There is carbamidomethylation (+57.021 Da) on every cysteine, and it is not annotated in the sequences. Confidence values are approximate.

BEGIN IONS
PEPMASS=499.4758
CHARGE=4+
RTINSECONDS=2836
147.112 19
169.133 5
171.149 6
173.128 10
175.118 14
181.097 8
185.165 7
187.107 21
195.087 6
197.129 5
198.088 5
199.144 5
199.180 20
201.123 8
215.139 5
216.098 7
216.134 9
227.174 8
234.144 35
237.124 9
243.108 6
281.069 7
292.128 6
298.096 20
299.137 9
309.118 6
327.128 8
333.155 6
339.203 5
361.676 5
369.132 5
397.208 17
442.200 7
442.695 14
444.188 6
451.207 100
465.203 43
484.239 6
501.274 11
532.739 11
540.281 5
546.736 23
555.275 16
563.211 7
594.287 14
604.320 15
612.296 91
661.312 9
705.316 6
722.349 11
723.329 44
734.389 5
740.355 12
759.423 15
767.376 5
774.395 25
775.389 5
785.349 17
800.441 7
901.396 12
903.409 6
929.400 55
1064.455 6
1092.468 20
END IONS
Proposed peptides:
#1 CHAGHLN(-17.03)GVYYQGGTYSK: 70%
Fragment annotation:
  147.112 y1
  234.144 y2
  397.208 y3
  555.275 y5
  612.296 y6
  740.355 y7
  903.409 y8
  298.096 b2
  369.132 b3
  563.211 b5
  929.400 b9
  465.203 b9 2+
  1092.468 b10
  546.736 b10 2+
  216.134 y2-H2O
  594.287 y6-H2O
  722.349 y7-H2O
  723.329 y7-NH3
  361.676 y7-H2O 2+
  195.087 int(GH)
  198.088 int(GGT-H2O)
  216.098 int(GGT)
  243.108 int(QGG)
  292.128 int(YQ)

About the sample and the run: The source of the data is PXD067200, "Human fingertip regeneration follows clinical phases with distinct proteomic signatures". Taxonomy: Homo sapiens. Conditions of this sample: material: wound fluid; clinical group: fingertip amputation wound; treatment: silicone finger cap. Digestion: trypsin. MS/MS acquired on Q Exactive HF.